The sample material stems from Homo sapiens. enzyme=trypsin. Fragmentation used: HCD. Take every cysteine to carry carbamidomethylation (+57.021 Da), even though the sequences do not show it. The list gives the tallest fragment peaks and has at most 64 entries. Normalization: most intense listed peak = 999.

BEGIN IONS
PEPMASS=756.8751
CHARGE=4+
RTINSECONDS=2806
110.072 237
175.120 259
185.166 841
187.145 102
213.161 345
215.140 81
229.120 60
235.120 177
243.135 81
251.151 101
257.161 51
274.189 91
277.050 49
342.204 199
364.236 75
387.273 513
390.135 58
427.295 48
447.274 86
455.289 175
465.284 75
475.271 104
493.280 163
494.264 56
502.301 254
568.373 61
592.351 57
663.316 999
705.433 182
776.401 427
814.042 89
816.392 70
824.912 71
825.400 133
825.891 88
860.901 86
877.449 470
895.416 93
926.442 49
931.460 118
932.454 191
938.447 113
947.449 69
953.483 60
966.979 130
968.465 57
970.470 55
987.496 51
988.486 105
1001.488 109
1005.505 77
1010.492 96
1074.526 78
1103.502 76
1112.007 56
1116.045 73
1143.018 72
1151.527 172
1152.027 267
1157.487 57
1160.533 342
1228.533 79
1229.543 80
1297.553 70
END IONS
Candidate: LVELIHPSQDEDRQSNASQ(deam)TLCDIVR (confidence 0.99)
Modified residues: deamidation on Q19; Molecular formula: C125H206N38O47S; Protein match: Serine/threonine-protein phosphatase 6 regulatory subunit 2 (PPP6R2, O75170); Protein positions: 195-220; Species: Homo sapiens; Stretches of unproven order: L1-V2, S8-D12, R13-N16, Q19-C22
Fragment ions:
* 185.166 = a2
* 387.273 = y3
* 213.161 = b2
* 1160.533 = y20++
* 1152.027 = y20-NH3++
* 175.120 = y1
* 502.301 = y4
* 110.072 = Imm-H
* 342.204 = b3
* 705.433 = b6
* 235.120 = int HP
* 455.289 = b4
* 1151.527 = y20-H2O++
* 493.280 = int ELIH
* 966.979 = b17++
* 931.460 = b16++
* 1001.488 = b18-H2O++
* 988.486 = y8-NH3
* 187.145 = int TL-CO
* 251.151 = int IH
* 1010.492 = b18++
* 274.189 = y2
* 215.140 = int TL
* 243.135 = int EL
* 1074.526 = y9-H2O
* 1005.505 = y8
* 1103.502 = y19-NH3++
* 364.236 = int LIH
* 824.912 = y14++
* 816.392 = y14-NH3++
* 568.373 = b5
* 229.120 = int VE
* 1112.007 = y19++
* 257.161 = y2-NH3
* 987.496 = y8-H2O
* 427.295 = a4